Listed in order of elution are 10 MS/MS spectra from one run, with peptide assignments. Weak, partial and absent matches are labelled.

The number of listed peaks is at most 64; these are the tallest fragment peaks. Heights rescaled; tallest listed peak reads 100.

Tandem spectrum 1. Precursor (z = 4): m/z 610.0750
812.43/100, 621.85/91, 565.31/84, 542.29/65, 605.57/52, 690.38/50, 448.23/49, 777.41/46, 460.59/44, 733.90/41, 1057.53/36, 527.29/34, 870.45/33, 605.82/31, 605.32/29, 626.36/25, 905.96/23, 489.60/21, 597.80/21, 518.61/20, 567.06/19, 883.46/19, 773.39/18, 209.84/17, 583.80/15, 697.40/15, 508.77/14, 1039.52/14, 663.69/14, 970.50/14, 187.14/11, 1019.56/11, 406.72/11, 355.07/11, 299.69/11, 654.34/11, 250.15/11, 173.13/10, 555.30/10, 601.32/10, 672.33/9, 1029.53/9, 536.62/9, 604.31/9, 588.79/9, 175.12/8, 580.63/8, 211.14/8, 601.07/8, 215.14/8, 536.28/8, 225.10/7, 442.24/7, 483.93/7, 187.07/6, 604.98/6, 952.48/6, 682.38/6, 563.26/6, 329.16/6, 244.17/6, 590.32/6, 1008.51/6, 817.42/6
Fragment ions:
175.12	y1
187.07	int AD
211.14	int PI
225.10	int SH
329.16	b3
406.72	b8(2+)
442.24	b9(2+)
448.23	y3
460.59	y11(3+)
489.60	y12(3+)
508.77	y8(2+)
518.61	y13(3+)
527.29	b5
542.29	y14(3+)
555.30	b16(3+)
563.26	y4
565.31	y9(2+)
580.63	y15(3+)
588.79	b12-H2O(2+)
597.80	b12(2+)
604.31	y16(3+)
605.32	precursor-H2O(4+)
605.57	precursor-NH3(4+)
605.82	precursor-NH3(4+) isotope
621.85	y10(2+)
626.36	b6
654.34	b13(2+)
663.69	b19(3+)
690.38	y11(2+)
697.40	b7
733.90	y12(2+)
773.39	y6
777.41	y13(2+)
812.43	b8
870.45	y15(2+)
883.46	b9
905.96	y16(2+)
952.48	b10-H2O
970.50	b10
1029.53	a11
1039.52	b11-H2O
1057.53	b11
ID: GDRVVVADASSHILSRPIDWSR isolated at M+1 (99%)
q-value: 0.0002 | Source protein: Phosphoserine aminotransferase (serC, Q0KDI3)

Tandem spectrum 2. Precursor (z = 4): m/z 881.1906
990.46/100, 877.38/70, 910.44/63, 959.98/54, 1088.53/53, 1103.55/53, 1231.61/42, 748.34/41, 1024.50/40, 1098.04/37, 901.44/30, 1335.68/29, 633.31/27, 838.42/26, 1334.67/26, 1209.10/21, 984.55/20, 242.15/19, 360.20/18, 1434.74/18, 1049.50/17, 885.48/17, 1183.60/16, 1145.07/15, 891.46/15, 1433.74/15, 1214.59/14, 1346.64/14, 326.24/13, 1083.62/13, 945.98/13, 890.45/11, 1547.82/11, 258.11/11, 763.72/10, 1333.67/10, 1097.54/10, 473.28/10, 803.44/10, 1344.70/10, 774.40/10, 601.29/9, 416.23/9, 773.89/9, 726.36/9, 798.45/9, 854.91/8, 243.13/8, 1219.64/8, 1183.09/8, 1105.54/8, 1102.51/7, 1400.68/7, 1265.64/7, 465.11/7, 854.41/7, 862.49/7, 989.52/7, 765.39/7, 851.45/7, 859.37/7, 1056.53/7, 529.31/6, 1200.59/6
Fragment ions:
242.15	int QL
243.13	int LE
258.11	int EQ
360.20	y3
473.28	y4
633.31	y5
726.36	b7
748.34	y6
763.72	b21(3+)
773.89	b14(2+)
774.40	b14(2+) isotope
838.42	b15(2+)
859.37	y7-H2O
877.38	y7
901.44	b17-H2O(2+)
910.44	b17(2+)
959.98	b18(2+)
990.46	y8
1024.50	b19(2+)
1049.50	b9
1088.53	b20(2+)
1103.55	y9
1145.07	b21(2+)
1200.59	b22-NH3(2+)
1209.10	b22(2+)
1214.59	y10-NH3
1231.61	y10
1265.64	b23(2+)
1344.70	y11
ID: SAGIHM[Oxidation]LWHPSLSLESGVEQLQILEDC[Carbamidomethyl]LQGR isolated at M+2 (99%)
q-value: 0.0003

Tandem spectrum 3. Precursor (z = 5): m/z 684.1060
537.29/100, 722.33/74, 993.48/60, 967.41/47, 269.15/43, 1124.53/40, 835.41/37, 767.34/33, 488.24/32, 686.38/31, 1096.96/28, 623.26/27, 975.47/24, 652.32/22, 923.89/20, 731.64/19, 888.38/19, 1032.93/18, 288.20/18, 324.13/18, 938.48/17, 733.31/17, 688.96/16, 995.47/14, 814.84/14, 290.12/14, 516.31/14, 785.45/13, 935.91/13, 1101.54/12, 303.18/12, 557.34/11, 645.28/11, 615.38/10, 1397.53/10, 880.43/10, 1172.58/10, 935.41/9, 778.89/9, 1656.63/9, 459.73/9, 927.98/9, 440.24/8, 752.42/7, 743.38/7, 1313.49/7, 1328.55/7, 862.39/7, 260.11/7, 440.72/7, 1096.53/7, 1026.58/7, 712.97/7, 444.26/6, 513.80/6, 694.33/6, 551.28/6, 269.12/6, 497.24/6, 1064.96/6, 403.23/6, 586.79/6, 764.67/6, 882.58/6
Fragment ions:
260.11	int GAM
269.15	y4(2+)
290.12	int TGM
303.18	y2
324.13	b3
440.24	y3
440.72	y7(2+)
459.73	b9-H2O(2+)
488.24	b10-H2O(2+)
497.24	b10(2+)
537.29	y4
623.26	b6
645.28	y16(3+)
652.32	y5
688.96	y17(3+)
694.33	a7
722.33	b7
731.64	y19(3+)
733.31	y12(2+)
764.67	y20(3+)
767.34	y6
814.84	y13(2+)
835.41	b8
880.43	y7
888.38	y14(2+)
923.89	y15(2+)
935.41	y16-CH4SO(2+)
935.91	y16-CH4SO(2+) isotope
967.41	y16(2+)
975.47	b10-H2O
993.48	b10
1032.93	y17(2+)
1064.96	y19-CH4SO(2+)
1096.53	a11
1096.96	y19(2+)
1124.53	b11
1328.55	y11
ID: DAHPMAVLTGMVGAMSAFYHDAM[Oxidation]DIDDPHQR isolated at M+1 (99%)
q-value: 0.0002 | Source protein: Citrate synthase (cisY, Q0K8G2)

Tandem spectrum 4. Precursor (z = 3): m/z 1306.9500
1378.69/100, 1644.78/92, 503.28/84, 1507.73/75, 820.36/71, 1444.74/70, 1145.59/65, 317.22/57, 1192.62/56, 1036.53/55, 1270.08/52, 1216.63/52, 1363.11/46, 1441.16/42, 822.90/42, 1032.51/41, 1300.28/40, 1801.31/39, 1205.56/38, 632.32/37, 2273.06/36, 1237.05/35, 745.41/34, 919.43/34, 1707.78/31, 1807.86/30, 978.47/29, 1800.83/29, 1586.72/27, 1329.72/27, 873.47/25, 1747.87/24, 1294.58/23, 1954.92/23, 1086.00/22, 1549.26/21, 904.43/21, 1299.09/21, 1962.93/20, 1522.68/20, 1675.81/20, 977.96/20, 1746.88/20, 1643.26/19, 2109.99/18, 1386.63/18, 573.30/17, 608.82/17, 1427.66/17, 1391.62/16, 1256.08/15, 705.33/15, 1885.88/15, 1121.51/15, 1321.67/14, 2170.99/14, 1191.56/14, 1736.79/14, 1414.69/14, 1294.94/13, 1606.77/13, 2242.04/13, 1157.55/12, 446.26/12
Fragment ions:
317.22	y3
446.26	y4
503.28	y5
573.30	b11(2+)
608.82	b12(2+)
632.32	y6
705.33	b7
745.41	y7
820.36	b8
822.90	y15(2+)
873.47	y8
904.43	y16(2+)
919.43	b9
977.96	y17(2+)
978.47	y17(2+) isotope
1032.51	b10
1036.53	y9
1086.00	y19(2+)
1145.59	b11
1192.62	y11
1205.56	b22(2+)
1216.63	b12
1237.05	y22(2+)
1270.08	b23(2+)
1300.28	precursor-H2O(3+)
1321.67	y12
1329.72	b13
1363.11	b25(2+)
1378.69	y13
1386.63	y25(2+)
1391.62	b26(2+)
1441.16	b27(2+)
1444.74	b14
1507.73	y14
1522.68	b28(2+)
1549.26	y28(2+)
1586.72	b29(2+)
1606.77	y29(2+)
1643.26	b30(2+)
1644.78	y15
1675.81	b16
1707.78	b31(2+)
1807.86	y16
1885.88	b35(2+)
1954.92	y17
1962.93	b19
2109.99	b20
2170.99	y19
2242.04	y20
2273.06	b21
ID: AGYRAGEDVLLALDC[Carbamidomethyl]AASEFYHEGEGVYQLEGEGLK isolated at M+2 (99%)
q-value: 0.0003 | Source protein: Enolase (eno, Q0KCE2)

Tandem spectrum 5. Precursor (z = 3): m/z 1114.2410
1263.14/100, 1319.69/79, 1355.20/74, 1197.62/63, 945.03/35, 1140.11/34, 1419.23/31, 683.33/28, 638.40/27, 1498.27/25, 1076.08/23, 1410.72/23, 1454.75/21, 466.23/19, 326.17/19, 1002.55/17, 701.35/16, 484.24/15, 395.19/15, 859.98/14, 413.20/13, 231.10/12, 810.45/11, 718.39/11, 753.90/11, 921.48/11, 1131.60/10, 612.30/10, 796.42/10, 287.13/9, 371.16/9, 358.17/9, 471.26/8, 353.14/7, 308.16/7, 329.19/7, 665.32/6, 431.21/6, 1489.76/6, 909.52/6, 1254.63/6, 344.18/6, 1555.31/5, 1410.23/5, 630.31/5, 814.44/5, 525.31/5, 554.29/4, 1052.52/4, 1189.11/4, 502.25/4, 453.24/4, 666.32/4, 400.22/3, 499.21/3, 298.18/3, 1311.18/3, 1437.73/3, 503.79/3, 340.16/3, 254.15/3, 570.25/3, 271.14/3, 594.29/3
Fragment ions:
231.10	b2
254.15	int VPG
271.14	int AQA
287.13	int SAQ
326.17	b3-H2O
329.19	y3
344.18	b3
358.17	int SAQA
400.22	int ISAQ
413.20	b4-H2O
431.21	b4
484.24	b5-H2O
502.25	b5
503.79	y9(2+)
525.31	y5
612.30	b6-H2O
630.31	b6
638.40	y6
683.33	b7-H2O
701.35	b7
718.39	y14(2+)
753.90	y15(2+)
796.42	b8-H2O
810.45	y16(2+)
814.44	b8
859.98	y17(2+)
945.03	y19(2+)
1002.55	y20(2+)
1076.08	y21(2+)
1131.60	y22-NH3(2+)
1140.11	y22(2+)
1189.11	y23-NH3(2+)
1197.62	y23(2+)
1254.63	y24-NH3(2+)
1263.14	y24(2+)
1311.18	y25-NH3(2+)
1319.69	y25(2+)
1355.20	y26(2+)
1410.23	y27-H2O(2+)
1410.72	y27-NH3(2+)
1419.23	y27(2+)
1454.75	y28(2+)
1489.76	y15-NH3
1498.27	y29(2+)
ID: ETISAQALMDQFDAVVLAGGSEVPRDLPVPGR isolated at M+2 (99%)
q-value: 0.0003 | Source protein: Glutamate synthase [NADPH] small chain (gltD, Q0K673)

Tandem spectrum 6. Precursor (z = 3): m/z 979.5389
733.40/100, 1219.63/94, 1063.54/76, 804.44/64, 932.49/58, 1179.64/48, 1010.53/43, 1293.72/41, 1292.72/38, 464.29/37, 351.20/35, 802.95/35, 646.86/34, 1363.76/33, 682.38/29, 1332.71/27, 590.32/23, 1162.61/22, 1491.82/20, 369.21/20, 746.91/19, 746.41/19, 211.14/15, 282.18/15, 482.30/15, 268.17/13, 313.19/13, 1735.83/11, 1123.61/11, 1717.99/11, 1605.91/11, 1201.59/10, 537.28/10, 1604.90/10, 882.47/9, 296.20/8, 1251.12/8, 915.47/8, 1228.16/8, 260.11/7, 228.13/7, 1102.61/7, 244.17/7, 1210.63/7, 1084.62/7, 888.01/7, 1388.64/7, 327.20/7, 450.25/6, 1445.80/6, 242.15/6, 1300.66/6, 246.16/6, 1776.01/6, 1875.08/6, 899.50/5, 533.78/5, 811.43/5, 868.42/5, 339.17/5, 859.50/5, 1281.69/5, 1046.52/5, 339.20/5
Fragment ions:
211.14	b2
242.15	int QL
246.16	y2
260.11	int MQ
268.17	int APV
282.18	b3
313.19	int IAQ
351.20	b4-H2O
369.21	b4
450.25	y4
464.29	b5-H2O
482.30	b5
533.78	b10(2+)
537.28	y5
590.32	b11(2+)
646.86	b12(2+)
682.38	b13(2+)
733.40	y7
746.41	b14(2+)
746.91	b14(2+) isotope
802.95	b15(2+)
804.44	y8
859.50	b16(2+)
888.01	b17(2+)
915.47	y9-NH3
932.49	y9
1063.54	y10
1102.61	b21(2+)
1162.61	y11
1179.64	b11
1219.63	y12
1228.16	y23(2+)
1292.72	b12
1293.72	b12 isotope
1332.71	y13
1363.76	b13
1445.80	y14
1491.82	b14
1604.90	b15
1605.91	b15 isotope
1717.99	b16
ID: [Delta:H(2)C(2)]-ALASIPSRDELIAQLLGVMQAPVSGFAR (40%); alternatively [Delta:H(2)C(2)]-ALASIPSRDELLAQLLGVMQAPVSGFAR (40%)

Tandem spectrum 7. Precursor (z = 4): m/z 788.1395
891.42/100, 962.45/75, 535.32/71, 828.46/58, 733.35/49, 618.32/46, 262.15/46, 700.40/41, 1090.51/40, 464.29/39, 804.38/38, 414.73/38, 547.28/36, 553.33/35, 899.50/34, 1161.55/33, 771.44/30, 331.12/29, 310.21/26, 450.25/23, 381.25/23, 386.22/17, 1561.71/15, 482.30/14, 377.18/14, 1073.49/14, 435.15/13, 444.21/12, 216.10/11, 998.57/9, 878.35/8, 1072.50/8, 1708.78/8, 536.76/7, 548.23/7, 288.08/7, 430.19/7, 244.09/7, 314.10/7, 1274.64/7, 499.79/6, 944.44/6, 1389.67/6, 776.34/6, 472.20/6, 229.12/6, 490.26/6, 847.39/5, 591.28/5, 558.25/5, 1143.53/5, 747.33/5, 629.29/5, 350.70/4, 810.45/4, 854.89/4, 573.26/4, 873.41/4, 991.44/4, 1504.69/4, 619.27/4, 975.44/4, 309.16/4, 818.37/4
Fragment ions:
216.10	int SQ
229.12	int DL
244.09	int QD
262.15	y2
288.08	int GDD
310.21	b3
331.12	int SQD
377.18	y3
381.25	b4
430.19	int VSQD
435.15	int FGDD
444.21	int SQDL
464.29	b5-H2O
482.30	b5
490.26	y4
535.32	b6-H2O
536.76	y11-H2O(2+)
547.28	y5
553.33	b6
618.32	y6
700.40	b7
733.35	y7
771.44	b8
804.38	y8
810.45	b9-H2O
828.46	b9
854.89	y17(2+)
873.41	y9-H2O
891.42	y9
899.50	b10
944.44	y10-H2O
962.45	y10
998.57	b11
1072.50	y11-H2O
1073.49	y11-NH3
1090.51	y11
1143.53	y12-H2O
1161.55	y12
1274.64	y13
1389.67	y14
1504.69	y15
1561.71	y16
1708.78	y17
ID: [Delta:H(2)C(2)]-LGIATAFAGAVSQDLFGDDLAQASADAGLDSR (90%)
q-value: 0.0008 | Source protein: Carbohydrate kinase (frcK, Q0K134)

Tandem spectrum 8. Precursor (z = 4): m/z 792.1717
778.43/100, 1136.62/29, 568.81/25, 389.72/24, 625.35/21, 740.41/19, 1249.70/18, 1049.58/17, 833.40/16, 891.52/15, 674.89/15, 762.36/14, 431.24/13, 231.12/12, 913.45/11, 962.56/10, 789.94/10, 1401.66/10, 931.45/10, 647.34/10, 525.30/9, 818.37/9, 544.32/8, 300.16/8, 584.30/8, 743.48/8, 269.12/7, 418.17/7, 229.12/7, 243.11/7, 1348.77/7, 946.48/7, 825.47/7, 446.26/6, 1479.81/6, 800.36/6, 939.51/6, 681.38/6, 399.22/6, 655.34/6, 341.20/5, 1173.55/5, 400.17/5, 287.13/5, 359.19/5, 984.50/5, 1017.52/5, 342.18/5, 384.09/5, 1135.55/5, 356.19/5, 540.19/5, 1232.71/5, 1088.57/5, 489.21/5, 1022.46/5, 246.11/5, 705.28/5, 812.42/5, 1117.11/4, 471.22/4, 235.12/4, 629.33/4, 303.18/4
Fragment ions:
229.12	int DL
231.12	int VM
235.12	int PH
243.11	int GGQ
246.11	int SSA
269.12	b4-H2O
287.13	b4
300.16	int DLA
303.18	y3
341.20	y6(2+)
356.19	int LGGQ
359.19	int LSSA
389.72	y7(2+)
399.22	int DLLG
400.17	b5-H2O
418.17	b5
431.24	y4
446.26	y8(2+)
489.21	b6
525.30	y10(2+)
544.32	y5
568.81	y11(2+)
625.35	y12(2+)
674.89	y13(2+)
681.38	y6
705.28	b8
740.41	y14(2+)
778.43	y7
789.94	y15(2+)
800.36	b9-H2O
818.37	b9
825.47	y16(2+)
891.52	y8
913.45	b10-H2O
931.45	b10
939.51	y18(2+)
962.56	y9
1049.58	y10
1117.11	y22(2+)
1136.62	y11
1173.55	b13
1249.70	y12
1348.77	y13
1401.66	b15
1479.81	y14
ID: GASAMATDLLGGQIDLAVMVLSSALPHIQAGR isolated at M+2 (99%)
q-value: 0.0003 | Source protein: Probable extra-cytoplasmic solute receptor (H16_A0091, Q0KFH8)

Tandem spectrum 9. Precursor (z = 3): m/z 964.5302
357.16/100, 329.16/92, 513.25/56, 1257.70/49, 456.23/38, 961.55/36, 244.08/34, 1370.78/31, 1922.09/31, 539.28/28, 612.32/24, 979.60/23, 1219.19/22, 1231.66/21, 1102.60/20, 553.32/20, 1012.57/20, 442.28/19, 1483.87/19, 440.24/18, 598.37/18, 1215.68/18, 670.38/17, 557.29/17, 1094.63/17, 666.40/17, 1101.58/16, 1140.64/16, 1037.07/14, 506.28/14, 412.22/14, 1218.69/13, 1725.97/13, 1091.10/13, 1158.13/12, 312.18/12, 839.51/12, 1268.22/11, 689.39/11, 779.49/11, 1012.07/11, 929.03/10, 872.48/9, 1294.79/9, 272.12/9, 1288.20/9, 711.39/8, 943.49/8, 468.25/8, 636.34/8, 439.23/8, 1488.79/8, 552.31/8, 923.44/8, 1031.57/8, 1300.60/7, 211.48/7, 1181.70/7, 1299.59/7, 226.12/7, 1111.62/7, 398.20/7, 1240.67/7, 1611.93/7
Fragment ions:
244.08	b2
312.18	y2
329.16	a3
357.16	b3
412.22	int TPVN
439.23	int PVNQ
440.24	y3
456.23	b4
513.25	b5
552.31	int PVNQL
553.32	y4
612.32	b6
666.40	y5
711.39	b7
779.49	y6
961.55	y16(2+)
979.60	y8
1012.07	y17(2+)
1012.57	y17(2+) isotope
1091.10	y19(2+)
1094.63	y9
1140.64	y20(2+)
1218.69	y22(2+)
1219.19	y22(2+) isotope
1240.67	y10-NH3
1257.70	y10
1268.22	y23(2+)
1370.78	y11
1483.87	y12
1611.93	y13
1725.97	y14
1922.09	y16
ID: [Delta:H(2)C(2)]-C[Carbamidomethyl]GIVGVVSATPVNQLIYDSLLLLQHR (90%)
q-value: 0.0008 | Source protein: Amidophosphoribosyltransferase (purF, Q0K8I2)

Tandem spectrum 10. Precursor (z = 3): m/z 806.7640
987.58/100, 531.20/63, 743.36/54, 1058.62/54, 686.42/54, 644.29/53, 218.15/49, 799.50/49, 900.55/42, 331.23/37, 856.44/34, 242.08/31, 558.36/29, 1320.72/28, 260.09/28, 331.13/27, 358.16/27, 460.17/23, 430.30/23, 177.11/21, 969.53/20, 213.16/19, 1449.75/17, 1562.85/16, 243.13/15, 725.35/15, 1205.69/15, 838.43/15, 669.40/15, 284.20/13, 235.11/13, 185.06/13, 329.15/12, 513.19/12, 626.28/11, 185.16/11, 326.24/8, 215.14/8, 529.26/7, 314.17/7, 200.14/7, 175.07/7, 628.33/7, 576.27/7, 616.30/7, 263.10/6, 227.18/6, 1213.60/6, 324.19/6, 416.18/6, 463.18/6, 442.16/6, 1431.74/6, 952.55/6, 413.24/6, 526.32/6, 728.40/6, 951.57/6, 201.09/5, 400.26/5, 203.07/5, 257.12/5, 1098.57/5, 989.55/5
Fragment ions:
175.07	a2
185.06	b2-H2O
185.16	int IV-CO
200.14	y2-H2O
201.09	int AE
203.07	b2
213.16	int IV
215.14	int TL
218.15	y2
227.18	int IL
235.11	int N[Deamidated]F-CO
242.08	b3-H2O
243.13	int LE
257.12	int QQ
260.09	b3
263.10	int N[Deamidated]F
284.20	int AIV
314.17	int EAI
326.24	int IVI
329.15	int GAEA
331.13	b4
331.23	y3
358.16	int LEN[Deamidated]
400.26	y7(2+)
413.24	int EAIV
430.30	y4
442.16	b5-H2O
460.17	b5
463.18	int EN[Deamidated]FA
513.19	b6-H2O
531.20	b6
558.36	y5
616.30	a7
626.28	b7-H2O
644.29	b7
669.40	y6-NH3
686.42	y6
725.35	b8-H2O
743.36	b8
799.50	y7
838.43	b9-H2O
856.44	b9
900.55	y8
969.53	b10
987.58	y9
1058.62	y10
1098.57	b11
1205.69	y11
1213.60	b12
1320.72	y12
1431.74	y13-H2O
1449.75	y13
1562.85	y14
ID: DSGAEAIVILEN[Deamidated]FASTLQQVLAK (99%)
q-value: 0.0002 | Source protein: Long-chain-fatty-acid--CoA ligase (fadD3, Q0K6K9)

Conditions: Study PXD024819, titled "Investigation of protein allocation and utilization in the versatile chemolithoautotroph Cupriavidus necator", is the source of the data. The origin of the sample is Cupriavidus necator H16. The study asks how the chemolithoautotroph Cupriavidus necator H16 allocates its proteome across growth conditions. Cells were grown in chemostats limited by fructose, formate, succinate or ammonium, with the dilution (growth) rate raised stepwise from 0.05 to 0.25 per hour. Steady-state proteomes were quantified label-free and used to constrain a resource balance analysis model. Bead-beating lysis in urea/TEAB, DTT reduction, chloroacetamide alkylation, Lys-C and trypsin digestion, SPE cleanup; nanoLC C18 (50 cm) 90 min gradient on Q Exactive HF, data-dependent top-8 acquisition, label-free. The sample: strain: H16 (DSM 428); genome: GCA_000009285.2; material: whole cells; setting: chemostat steady state; medium: minimal medium, ammonium limitation (fructose carbon source); dilution rate: 0.20 per hour. Digest: trypsin. The spectra come from Q Exactive HF, and fragmentation was by HCD.